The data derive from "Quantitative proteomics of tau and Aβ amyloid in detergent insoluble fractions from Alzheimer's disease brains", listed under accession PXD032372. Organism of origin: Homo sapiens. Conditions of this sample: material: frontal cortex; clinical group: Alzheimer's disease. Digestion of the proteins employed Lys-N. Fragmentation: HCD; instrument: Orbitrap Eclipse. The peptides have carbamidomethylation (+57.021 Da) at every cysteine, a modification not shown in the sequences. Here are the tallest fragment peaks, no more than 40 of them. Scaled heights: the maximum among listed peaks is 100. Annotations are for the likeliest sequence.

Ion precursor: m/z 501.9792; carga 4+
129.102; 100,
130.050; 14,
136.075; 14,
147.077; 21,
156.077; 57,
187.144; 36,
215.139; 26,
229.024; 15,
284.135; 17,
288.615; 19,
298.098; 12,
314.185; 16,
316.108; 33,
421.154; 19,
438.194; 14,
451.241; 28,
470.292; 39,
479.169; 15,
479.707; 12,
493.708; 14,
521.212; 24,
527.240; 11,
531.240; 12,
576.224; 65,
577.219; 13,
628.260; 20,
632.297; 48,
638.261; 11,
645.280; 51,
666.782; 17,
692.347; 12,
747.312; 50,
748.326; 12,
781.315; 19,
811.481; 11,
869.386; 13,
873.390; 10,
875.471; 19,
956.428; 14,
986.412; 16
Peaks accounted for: 156.08 [y1 +H]; 316.11 [y2 +C]; 479.17 [y3 +Y]; 576.22 [y4 +P]; 288.62 [y4^2]; 781.32 [y14^2]; 521.21 [y14^3]; 298.10 [y2-18]; 421.15 [internal PYC]; 136.08 [imm Y]
Top hit: KTLTPGGHAEHDGQPYCH
Confidence in the match: fairly confident
Close rivals: -
Modified residues: only the fixed ones; Calculated monoisotopic mass: 2003.8908 Da; Precursor error: -1.6 ppm; Intensity explained: 29%; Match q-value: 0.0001; Organism: Homo sapiens; Stretches of unproven order: K1-T4, P5-Q14